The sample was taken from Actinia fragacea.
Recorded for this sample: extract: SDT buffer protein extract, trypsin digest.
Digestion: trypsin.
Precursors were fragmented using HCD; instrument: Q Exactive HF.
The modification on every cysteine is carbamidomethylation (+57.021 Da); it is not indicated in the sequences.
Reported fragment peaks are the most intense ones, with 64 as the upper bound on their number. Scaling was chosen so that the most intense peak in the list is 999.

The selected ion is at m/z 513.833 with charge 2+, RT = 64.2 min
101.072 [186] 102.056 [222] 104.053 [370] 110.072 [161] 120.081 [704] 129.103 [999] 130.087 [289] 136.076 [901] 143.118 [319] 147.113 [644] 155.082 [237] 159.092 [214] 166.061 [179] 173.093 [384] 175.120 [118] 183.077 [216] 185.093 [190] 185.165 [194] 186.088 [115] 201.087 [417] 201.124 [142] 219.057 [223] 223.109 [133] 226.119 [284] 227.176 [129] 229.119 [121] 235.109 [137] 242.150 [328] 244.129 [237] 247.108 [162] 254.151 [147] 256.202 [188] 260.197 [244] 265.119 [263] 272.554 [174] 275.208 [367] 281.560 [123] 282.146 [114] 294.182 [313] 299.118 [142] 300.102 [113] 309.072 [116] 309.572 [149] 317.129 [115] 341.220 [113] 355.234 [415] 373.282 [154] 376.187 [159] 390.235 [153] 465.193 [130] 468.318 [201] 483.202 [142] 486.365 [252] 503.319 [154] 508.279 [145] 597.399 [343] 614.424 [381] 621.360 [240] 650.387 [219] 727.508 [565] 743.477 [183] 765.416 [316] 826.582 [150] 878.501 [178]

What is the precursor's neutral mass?
It is 1025.651 Da, since (m/z − 1.00728) × 2 gives that value.

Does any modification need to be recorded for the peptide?
No, there is none to report.

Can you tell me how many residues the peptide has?
A total of 9 residues.

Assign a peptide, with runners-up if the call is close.
EAVIQLLLK - near certain, 99%

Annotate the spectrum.
129.10 [y1-18] | 147.11 [y1] | 727.51 [y6] | 201.09 [b2] | 355.23 [internal-IQL] | 173.09 [a2] | 614.42 [y5] | 597.40 [y5-17] | 130.09 [y1-17] | 486.37 [y4] | 260.20 [y2] | 102.06 [a1] | 183.08 [b2-18] | 468.32 [internal-IQLL] | 101.07 [immonium Q] | 373.28 [y3] | 826.58 [y7] | 282.15 [b3-18] | 341.22 [internal-VIQ]

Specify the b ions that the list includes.
b2.

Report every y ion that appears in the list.
y1, y2, y3, y4, y5, y6 and y7.

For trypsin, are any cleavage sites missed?
None.

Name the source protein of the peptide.
Ankyrin-3-like (LOC116290152, A0A6P8H994, Actinia tenebrosa), residues 383 to 391; it is shared, with other genes numbering 1.